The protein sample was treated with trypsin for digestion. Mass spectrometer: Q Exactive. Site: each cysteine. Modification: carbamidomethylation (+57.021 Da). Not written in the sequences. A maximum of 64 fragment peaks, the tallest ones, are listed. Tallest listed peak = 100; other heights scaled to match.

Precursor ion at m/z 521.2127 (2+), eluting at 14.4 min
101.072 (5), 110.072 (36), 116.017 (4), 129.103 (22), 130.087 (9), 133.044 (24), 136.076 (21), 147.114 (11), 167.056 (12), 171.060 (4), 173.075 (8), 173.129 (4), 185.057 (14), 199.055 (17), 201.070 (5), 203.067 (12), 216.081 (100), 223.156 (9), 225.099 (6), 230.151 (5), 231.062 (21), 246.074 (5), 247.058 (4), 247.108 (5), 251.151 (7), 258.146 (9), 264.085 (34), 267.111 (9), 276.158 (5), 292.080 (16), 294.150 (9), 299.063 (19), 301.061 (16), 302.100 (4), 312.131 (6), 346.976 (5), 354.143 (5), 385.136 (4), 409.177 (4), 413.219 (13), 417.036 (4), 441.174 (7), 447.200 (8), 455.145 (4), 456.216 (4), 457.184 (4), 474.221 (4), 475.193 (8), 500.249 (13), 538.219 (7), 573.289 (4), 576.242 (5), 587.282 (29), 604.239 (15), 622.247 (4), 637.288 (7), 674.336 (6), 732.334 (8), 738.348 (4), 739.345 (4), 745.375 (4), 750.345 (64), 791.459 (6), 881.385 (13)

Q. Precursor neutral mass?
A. 1040.411 Da, from (m/z − 1.00728) × 2.

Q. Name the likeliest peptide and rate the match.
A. CMYSSHEK (fairly high, 90%)

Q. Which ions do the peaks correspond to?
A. immonium H (110.07) | y1-H2O+ (129.10) | y1-NH3+ (130.09) | a1+ (133.04) | immonium Y (136.08) | y1+ (147.11) | internal-SH (225.10) | y2-H2O+ (258.15) | a2+ (264.09) | internal-HE (267.11) | y2+ (276.16) | b2+ (292.08) | internal-SSH (312.13) | internal-SHE (354.14) | y3+ (413.22) | internal-SSHE (441.17) | b3+ (455.15) | internal-YSSH (475.19) | y4+ (500.25) | y5+ (587.28) | y6-H2O+ (732.33) | y6+ (750.35) | y7+ (881.39)

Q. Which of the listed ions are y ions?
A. y1, y2, y3, y4, y5, y6 and y7.

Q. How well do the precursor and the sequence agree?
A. Theoretical m/z = 521.2101, thus error = +5.1 ppm.

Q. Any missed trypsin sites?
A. No missed sites.

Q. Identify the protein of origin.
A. NADPH dehydrogenase (namA, A0AAP3YCL0), residues 26 to 33.